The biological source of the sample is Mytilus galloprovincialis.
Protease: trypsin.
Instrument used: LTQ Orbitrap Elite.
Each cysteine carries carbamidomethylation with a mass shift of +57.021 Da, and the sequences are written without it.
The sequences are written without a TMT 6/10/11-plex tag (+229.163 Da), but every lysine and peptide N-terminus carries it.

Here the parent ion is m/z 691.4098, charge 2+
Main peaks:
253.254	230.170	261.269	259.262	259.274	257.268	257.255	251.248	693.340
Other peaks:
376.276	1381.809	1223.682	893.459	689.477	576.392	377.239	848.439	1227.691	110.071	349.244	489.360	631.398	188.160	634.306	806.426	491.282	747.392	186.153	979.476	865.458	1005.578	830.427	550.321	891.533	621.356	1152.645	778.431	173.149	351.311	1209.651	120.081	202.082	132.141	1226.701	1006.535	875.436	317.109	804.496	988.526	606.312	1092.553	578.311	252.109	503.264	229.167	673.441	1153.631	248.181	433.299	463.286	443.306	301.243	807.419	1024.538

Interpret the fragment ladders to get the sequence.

The precursor's neutral mass is 1380.805 Da, given m/z 691.4098 and charge 2+.

y ladder, read from the C-terminal end, beginning with water plus a proton (19.018):
y1 376.276: +357.258 = K(+229.16)
y2 489.360: +113.084 = L/I
y3 576.392: +87.032 = S
y4 689.477: +113.085 = L/I
y5 804.496: +115.019 = D
y6 891.533: +87.037 = S
y7 1005.578: +114.045 = N
What is left from the last y ion to MH+: 376.23 = F with the terminal +229.16

From a start of one proton (1.007), the b ions read from the N-terminal end:
b1 377.239: +376.232 = F with the terminal +229.16
b2 491.282: +114.043 = N
b3 578.311: +87.029 = S
b4 693.340: +115.029 = D
b5 806.426: +113.086 = L/I
b6 893.459: +87.033 = S
b7 1006.535: +113.076 = L/I
From the last b ion up to MH+ less water: 357.27 = K(+229.16)

The spectrum is assigned to FNSDLSLK, calculated mass 1380.802 Da. These steps cannot tell L from I.

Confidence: 0.99
Fragment annotation:
y1: 376.276
y2: 489.360
y3: 576.392
y4: 689.477
y5: 804.496
y6: 891.533
y7: 1005.578
b1: 377.239
b2: 491.282
b3: 578.311
b4: 693.340
b5: 806.426
b6: 893.459
b7: 1006.535
b7-H2O: 988.526
a1: 349.244
a2: 463.286
a3: 550.321
a5: 778.431
a6: 865.458
prec: 1381.809
immonium F: 120.081
tag ion: 230.170
Probably mixed in: ESGMITMLHNVPTGK (3+, m/z 691.71): y2 433.299, b3 503.264, y4 631.398, b4 634.306, b5 747.392, b6 848.439, b7 979.476